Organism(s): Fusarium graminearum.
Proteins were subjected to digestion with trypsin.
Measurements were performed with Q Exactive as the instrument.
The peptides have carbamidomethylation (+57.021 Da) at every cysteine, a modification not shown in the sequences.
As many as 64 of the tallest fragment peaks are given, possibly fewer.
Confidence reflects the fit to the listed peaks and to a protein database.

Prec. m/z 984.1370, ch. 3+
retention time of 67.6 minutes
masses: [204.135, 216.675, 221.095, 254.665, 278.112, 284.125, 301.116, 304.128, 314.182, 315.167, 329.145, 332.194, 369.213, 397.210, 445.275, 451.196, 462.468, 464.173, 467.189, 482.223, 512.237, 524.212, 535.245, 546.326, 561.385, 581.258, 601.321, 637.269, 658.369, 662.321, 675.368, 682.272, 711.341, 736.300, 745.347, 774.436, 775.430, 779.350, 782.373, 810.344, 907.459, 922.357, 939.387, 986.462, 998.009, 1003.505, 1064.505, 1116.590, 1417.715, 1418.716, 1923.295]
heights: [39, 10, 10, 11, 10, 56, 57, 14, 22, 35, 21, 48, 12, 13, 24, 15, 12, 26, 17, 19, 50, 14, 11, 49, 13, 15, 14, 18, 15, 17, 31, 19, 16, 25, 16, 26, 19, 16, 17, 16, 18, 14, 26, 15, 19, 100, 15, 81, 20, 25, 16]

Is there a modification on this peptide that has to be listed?
None to report.

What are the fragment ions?
204.135: y2, 278.112: internal-NY, 284.125: internal-GEP, 301.116: b3, 314.182: y3-18, 315.167: y3-17, 329.145: internal-NDV, 332.194: y3, 397.210: internal-PADI, 445.275: y4, 464.173: b4, 482.223: internal-PTPAD, 512.237: internal-PADID, 546.326: y5, 675.368: y6, 736.300: b7-17, 774.436: y7, 810.344: b8, 907.459: y17^2, 922.357: b9-17, 939.387: b9, 998.009: y19-17^2, 1003.505: y9, 1116.590: y10, 1417.715: y13, 1418.716: y13 M+1

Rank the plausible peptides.
1. DANYFAAGEPTPADIDSVLNDVETIQGK (secure, 99%)

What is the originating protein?
J domain-containing protein (MDCFG202_LOCUS4105, A0A9N8NB69, Gibberella zeae), residues 369 to 396; number of other genes with the same peptide: 1.

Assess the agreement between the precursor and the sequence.
Calculated m/z 984.1366 implies an error of +0.4 ppm.